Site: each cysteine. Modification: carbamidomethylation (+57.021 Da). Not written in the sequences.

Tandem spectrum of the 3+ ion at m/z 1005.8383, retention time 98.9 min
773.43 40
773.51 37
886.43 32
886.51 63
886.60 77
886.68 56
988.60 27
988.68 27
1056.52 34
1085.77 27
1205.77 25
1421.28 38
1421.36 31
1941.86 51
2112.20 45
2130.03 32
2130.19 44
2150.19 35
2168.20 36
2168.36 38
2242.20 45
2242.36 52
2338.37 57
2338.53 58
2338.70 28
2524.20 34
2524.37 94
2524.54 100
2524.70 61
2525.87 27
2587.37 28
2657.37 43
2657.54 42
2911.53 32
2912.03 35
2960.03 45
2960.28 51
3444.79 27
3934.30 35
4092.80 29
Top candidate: NDYVWGIEPHQQAIYDTVISQQAALR
Estimated confidence: 35%
Precursor neutral mass: 3014.493 Da
Ion assignments: y7 773.43, y8 886.60, b9-H2O or b18-H2O^2 1056.52, b25^2 1421.28, y17 1941.86, b18 2130.19, y19 2168.36, y21 2338.53, y22 2524.54, b23 2657.37

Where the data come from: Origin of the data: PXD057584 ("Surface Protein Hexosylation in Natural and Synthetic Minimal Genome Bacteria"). Organisms in this study: Mycoplasmoides genitalium G37 and Mycoplasma mycoides subsp. capri str. GM12. Sample details: strain: JCVI-Syn3A; material: membrane-enriched cell fraction; genotype: synthetic minimal genome; medium: SP4 medium with 3 mg/mL maltose; time: stationary phase; extract: trypsin/Lys-C digest, C18 cleanup. The peptides come from proteins digested with trypsin. The spectra were recorded on LTQ Orbitrap Velos Pro. Fragment tolerance: 0.5 m/z.